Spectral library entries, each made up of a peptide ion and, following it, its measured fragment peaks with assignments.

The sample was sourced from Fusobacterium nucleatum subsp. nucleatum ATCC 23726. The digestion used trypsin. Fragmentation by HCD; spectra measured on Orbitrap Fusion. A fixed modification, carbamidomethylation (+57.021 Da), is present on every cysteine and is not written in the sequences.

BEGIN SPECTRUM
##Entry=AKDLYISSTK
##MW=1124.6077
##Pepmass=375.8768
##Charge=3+
#MZ;INTENSITY;annotation
110.071;4;
116.070;3;y2-17^2
119.049;3;
120.081;3;
129.066;7;
129.102;65;y1-18
130.086;27;y1-17
136.076;100;imm Y
136.096;2;
143.082;3;
147.077;4;int(SS-28)
147.113;49;y1
155.118;4;
157.060;3;int(SS-18)
158.091;3;
161.092;4;int(ST-28)
171.076;4;int(ST-18)
173.129;9;int(IS-28)
173.436;9;
175.071;4;int(SS)
175.119;11;
183.113;6;b2-17
187.108;3;
189.088;4;int(ST)
200.139;14;b2
200.630;2;
201.124;20;int(IS)
204.135;3;
212.100;2;
212.140;3;
213.125;2;
217.107;3;
225.087;2;
226.119;9;
228.135;2;
229.120;11;int(DL)
230.150;17;y2-18
235.115;2;
244.128;5;int(KD)
247.144;8;
248.160;45;y2
254.112;6;
258.108;7;
258.156;3;
259.653;26;
272.124;12;
282.156;12;
282.663;2;
297.155;7;b3-18
300.155;4;
301.155;9;
302.152;4;
304.183;2;
315.167;21;b3
316.177;4;
318.181;4;
320.161;9;
329.219;3;
335.192;28;y3
339.198;2;
345.184;3;
346.176;6;int(YIS-18)
356.182;3;
357.207;5;
363.205;3;
364.187;2;int(YIS)
369.178;6;
371.193;2;
374.198;4;
383.225;2;
385.208;23;
386.206;10;
387.198;3;
388.209;2;
390.170;5;
392.183;7;int(DLY)
400.253;6;a4
404.213;9;y4-18
407.194;4;
411.227;3;b4-17
417.174;3;
422.224;81;y4
428.251;14;b4
432.204;2;
433.208;25;
435.189;10;
460.221;3;
461.223;3;
478.228;10;
502.272;4;
503.252;4;
517.296;4;y5-18
520.272;10;
530.257;3;
531.270;2;
535.306;18;y5
546.290;4;
548.270;11;
563.315;9;prec^2
591.311;8;b5
END SPECTRUM
Confidence: confident

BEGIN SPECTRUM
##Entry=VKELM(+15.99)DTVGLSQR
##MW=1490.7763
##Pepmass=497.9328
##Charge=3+
#MZ;INTENSITY;annotation
129.102;22;
129.124;2;
130.086;1;
136.076;1;
143.117;8;int(GL-28)
147.112;1;
158.092;2;y1-17
171.113;3;int(GL)
173.129;3;int(TV-28)
173.449;10;
175.118;10;y1
183.114;1;int(TV-18)
187.145;4;
189.088;2;
199.070;2;
201.123;3;int(TV)
215.138;2;int(EL-28)
216.097;4;int(SQ)
217.077;1;
228.172;3;b2
240.134;2;int(KE-18)
243.137;2;int(EL)
258.146;3;int(KE)
263.069;4;int(M(+15.99)D)
276.165;2;
277.172;3;
286.148;4;y2-17
303.179;4;y2
334.682;1;
338.145;1;
346.107;3;int(M(+15.99)DT-18)
355.179;2;
356.160;2;
357.213;3;b3
364.121;1;int(M(+15.99)DT)
371.218;2;
372.161;6;
373.182;6;y3-17
374.191;1;
376.203;2;
385.206;3;
385.697;1;
389.256;2;
390.209;29;y3
394.211;2;
394.698;2;
399.227;3;
403.216;2;
408.201;2;b7-18^2
417.207;5;b7^2
444.242;2;
454.266;3;
455.263;2;
459.195;1;
470.299;2;b4
480.259;2;
482.259;1;
487.188;2;
496.256;1;
503.294;11;y4
504.288;4;
524.249;2;
525.293;1;
526.266;1;
536.299;2;
542.302;3;y5-18
543.286;4;y5-17
545.288;1;
546.254;1;
553.336;4;b5-64
560.109;2;
560.317;100;y5
569.311;1;
588.237;2;
606.250;2;
617.334;4;b5
626.332;1;
633.292;3;
642.354;2;y6-17
652.326;1;
659.385;22;y6
668.361;2;b6-64
670.325;2;
688.338;2;y12-17^2
698.343;1;
714.348;1;b6-18
716.341;3;
720.341;2;
726.342;2;
732.362;5;b6
734.358;3;
751.408;2;
760.424;3;y7
769.404;4;
770.420;2;
815.399;7;b7-18
817.425;2;
833.413;7;b7
875.465;3;y8
989.493;2;b9
END SPECTRUM
Confidence: confident

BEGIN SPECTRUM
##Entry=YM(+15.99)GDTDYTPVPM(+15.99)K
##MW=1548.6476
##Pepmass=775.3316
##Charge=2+
#MZ;INTENSITY;annotation
130.087;3;y1-17
136.075;38;imm Y
141.066;5;
147.112;8;y1
169.058;3;
173.438;44;
173.473;6;
175.119;17;
181.097;6;
186.087;40;
203.114;26;
214.119;5;
216.095;4;
219.112;12;
230.081;65;
245.095;20;
247.108;24;b2-64
252.100;3;
257.125;5;
265.119;4;
279.108;4;
286.150;10;
292.127;4;
294.083;3;
294.150;8;y2
296.139;5;
297.125;5;
303.178;20;
304.132;11;b3-64
311.107;13;b2
314.146;11;
320.091;4;
321.156;4;
327.204;36;y3-64
332.126;3;
349.152;6;
366.175;5;
368.134;5;b3
373.191;6;y3-18
375.156;5;
387.166;4;
391.203;100;y3
391.319;4;
393.198;8;
414.178;5;
415.168;3;
416.263;16;
428.205;4;
432.190;9;
433.183;4;
440.181;4;
442.170;3;
459.209;4;
460.187;6;
477.205;6;
483.152;6;b4
517.313;37;
518.307;7;
523.329;8;y5-64
530.211;3;
536.165;4;
542.296;3;
543.212;3;
548.318;4;
560.233;3;
587.329;16;y5
616.381;13;
635.232;4;b6-64
674.830;5;
688.363;6;y6
693.289;3;
730.420;30;
757.405;5;
759.402;28;
791.306;4;
831.345;3;
841.446;6;
851.424;4;y7
858.467;11;
859.469;46;
860.456;13;
878.353;4;
903.436;4;
957.448;4;
974.494;52;
1003.513;4;y9-64
1004.510;4;y9-64+i
1031.497;6;
1057.536;5;
1058.509;5;
1067.525;4;y9
1075.543;88;
1085.546;7;
1118.553;5;
1175.559;13;y11-64
1220.593;6;
1221.581;6;
1238.605;73;
1240.535;4;
1241.556;4;
END SPECTRUM
Confidence: confident